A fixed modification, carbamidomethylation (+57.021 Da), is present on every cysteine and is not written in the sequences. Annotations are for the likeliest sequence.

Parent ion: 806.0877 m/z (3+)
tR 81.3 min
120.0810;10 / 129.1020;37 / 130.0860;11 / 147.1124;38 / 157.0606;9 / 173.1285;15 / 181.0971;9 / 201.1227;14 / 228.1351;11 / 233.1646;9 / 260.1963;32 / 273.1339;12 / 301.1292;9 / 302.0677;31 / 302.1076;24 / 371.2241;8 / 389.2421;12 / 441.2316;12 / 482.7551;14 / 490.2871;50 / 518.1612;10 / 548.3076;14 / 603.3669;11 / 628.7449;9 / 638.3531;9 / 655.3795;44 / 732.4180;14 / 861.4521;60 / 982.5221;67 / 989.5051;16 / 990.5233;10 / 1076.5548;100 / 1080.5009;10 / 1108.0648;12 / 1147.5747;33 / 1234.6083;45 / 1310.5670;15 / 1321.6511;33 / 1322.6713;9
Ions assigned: y1 147.1124; y2 260.1963; y3 389.2421; y4 490.2871; y5 603.3669; y6 732.4180; y7 861.4521; y8 989.5051; y9 1076.5548; y10 1147.5747; y11 1234.6083; y12 1321.6511; b6 655.3795; b9 982.5221; b10^2+ 548.3076; y1-H2O 129.1020; y1-NH3 130.0860; y3-H2O 371.2241; b6-NH3 638.3531; b9-H2O^2+ 482.7551; b13-H2O 1322.6713; internal LS-CO 173.1285; internal LS 201.1227; internal IN 228.1351; internal PTEL 441.2316
Putative IDs:
1. KVEINAPTELSSASQEEITELK, high, 99%
Formula: C103H174N26O40 | Mass error: +1.3 ppm | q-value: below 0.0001 | Protein match: DNA-directed DNA polymerase (BSQ49_02875, A0A3Q8C8X5) | Protein's organism: Liquorilactobacillus hordei | Observed mass: 2415.241 Da | Order not shown by the fragments: K1-A6, P7-E9

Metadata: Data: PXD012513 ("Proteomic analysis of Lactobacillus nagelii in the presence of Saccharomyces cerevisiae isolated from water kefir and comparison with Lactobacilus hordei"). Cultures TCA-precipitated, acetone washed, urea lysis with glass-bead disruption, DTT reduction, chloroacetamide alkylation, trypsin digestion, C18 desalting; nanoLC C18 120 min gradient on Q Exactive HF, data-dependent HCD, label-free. The sample: organism: Liquorilactobacillus hordei; strain: TMW 1.1822; material: whole culture cells; treatment: none (single culture); time: 10 hour; medium: water kefir medium. Cleavage enzyme: trypsin. Mass spectrometer Q Exactive HF, fragmentation HCD.